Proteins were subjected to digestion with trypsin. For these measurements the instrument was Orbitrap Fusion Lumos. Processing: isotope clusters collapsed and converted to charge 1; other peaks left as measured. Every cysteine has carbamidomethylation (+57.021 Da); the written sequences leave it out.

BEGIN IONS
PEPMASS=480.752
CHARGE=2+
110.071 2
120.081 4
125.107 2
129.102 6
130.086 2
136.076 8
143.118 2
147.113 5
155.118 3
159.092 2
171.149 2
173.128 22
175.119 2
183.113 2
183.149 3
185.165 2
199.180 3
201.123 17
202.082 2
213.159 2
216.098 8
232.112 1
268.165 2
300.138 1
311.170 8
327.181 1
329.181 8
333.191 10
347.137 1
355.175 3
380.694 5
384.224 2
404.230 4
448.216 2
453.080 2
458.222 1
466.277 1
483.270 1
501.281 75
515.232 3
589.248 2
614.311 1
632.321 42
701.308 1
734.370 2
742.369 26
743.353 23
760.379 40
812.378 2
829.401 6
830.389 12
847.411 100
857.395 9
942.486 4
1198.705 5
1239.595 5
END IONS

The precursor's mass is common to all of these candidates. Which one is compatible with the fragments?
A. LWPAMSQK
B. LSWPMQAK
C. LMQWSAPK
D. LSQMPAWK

The answer is D. Matched ions (b and y): 2 for A, 6 for B, 2 for C and 10 for D.

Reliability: 99%
Peaks accounted for: y7 at 847.41, y4 at 501.28, y5 at 632.32, y6 at 760.38, y6-NH3 at 743.35, a2 at 173.13, b2 at 201.12, y7-NH3 at 830.39, y2 at 333.19, b3-H2O at 311.17, int SQ at 216.10, b3 at 329.18, y7-H2O at 829.40, y1-H2O at 129.10, y1 at 147.11, y6 2+ at 380.69, y3 at 404.23, int PAW at 355.18, b2-H2O at 183.11, imm(W) at 159.09, y1-NH3 at 130.09, int MPA at 300.14, int SQM at 347.14, y4-H2O at 483.27